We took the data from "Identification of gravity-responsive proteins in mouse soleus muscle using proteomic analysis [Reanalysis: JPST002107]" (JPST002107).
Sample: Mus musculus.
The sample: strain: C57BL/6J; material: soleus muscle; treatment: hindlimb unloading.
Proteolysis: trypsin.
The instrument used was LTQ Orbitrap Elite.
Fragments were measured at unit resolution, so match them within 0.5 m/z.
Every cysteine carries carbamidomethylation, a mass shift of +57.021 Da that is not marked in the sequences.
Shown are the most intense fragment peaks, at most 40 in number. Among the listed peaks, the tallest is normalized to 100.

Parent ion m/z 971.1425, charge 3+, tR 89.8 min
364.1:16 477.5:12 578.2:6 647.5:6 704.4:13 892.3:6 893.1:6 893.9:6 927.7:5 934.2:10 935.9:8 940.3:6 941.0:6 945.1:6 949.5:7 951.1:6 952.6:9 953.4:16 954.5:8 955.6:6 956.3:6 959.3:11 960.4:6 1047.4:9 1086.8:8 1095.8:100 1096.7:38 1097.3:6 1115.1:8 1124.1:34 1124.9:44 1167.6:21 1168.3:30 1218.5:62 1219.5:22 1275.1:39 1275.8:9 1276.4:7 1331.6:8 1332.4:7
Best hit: (+42.01)-AHLLTSGPPPDEQDFIQAYEEVREK
P(correct): 90%
Modifications: acetylation on the N-terminus; Monoisotopic mass: 2910.4036 Da; Error: +0.7 ppm; Matched intensity: 55%; Bond coverage: 9 of 24; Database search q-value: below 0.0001; Protein: Isoform PLEC-1F of Plectin (Plec, Q9QXS1-13); Residues: 2-26; Taxon: Mus musculus; Order not fixed by the main ion series: A1-H2, P9-Q17, Y19-K25
Fragment matches:
364.1  b3+
477.5  b4+
647.5  b6-H2O+
704.4  b7-H2O+
941.0  y15-H2O++
945.1  b17++
952.6  y7+
1047.4  y17++
1095.8  y18++
1115.1  y19-H2O++
1124.1  y19++
1167.6  y20++
1218.5  y21++
1275.1  y22++
1331.6  y23++